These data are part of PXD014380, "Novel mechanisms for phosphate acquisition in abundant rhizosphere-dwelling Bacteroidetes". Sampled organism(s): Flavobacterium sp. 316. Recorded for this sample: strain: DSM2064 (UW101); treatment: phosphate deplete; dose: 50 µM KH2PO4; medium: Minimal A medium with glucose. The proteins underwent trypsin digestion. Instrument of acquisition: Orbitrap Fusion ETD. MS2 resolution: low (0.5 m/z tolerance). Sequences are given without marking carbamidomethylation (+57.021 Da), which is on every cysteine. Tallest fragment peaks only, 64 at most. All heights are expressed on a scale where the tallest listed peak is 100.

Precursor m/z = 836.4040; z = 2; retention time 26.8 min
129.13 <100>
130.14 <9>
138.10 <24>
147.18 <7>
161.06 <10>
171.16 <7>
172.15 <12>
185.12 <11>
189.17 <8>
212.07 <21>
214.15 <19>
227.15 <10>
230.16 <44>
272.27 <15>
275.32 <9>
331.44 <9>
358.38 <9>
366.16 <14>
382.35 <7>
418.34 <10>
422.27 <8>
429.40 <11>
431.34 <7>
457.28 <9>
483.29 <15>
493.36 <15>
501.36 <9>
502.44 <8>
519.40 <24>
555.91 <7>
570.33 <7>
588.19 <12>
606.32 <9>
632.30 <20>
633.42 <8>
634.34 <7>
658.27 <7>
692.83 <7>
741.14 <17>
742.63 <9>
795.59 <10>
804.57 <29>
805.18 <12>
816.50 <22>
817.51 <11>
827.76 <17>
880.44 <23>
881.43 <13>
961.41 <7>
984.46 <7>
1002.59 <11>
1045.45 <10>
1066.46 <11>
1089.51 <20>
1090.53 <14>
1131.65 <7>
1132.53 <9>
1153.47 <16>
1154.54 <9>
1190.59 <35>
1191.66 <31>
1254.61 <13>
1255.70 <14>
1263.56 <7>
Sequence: STTKTSWGTNDAM[+15.9949]KK
Confidence in the match: 0.99
Chemical formula: C69H114N20O26S; Theoretical neutral mass: 1670.7934 Da; Residues the ladder does not order: S1-T2, T3-K4, G8-D11
Peak identities: 129.13 [y1-18], 519.40 [b5], 880.44 [y8], 827.76 [prec-18(2+)], 1153.47 [y10], 493.36 [y4], 272.27 [b3-18], 1254.61 [y11], 881.43 [y8 M+1], 588.19 [b6-18], 1066.46 [y9], 161.06 [a2], 418.34 [b4], 742.63 [y13(2+)], 501.36 [b5-18], 606.32 [b6], 1154.54 [y10 M+1], 275.32 [y2], 422.27 [y3], 189.17 [b2], 147.18 [y1], 171.16 [b2-18]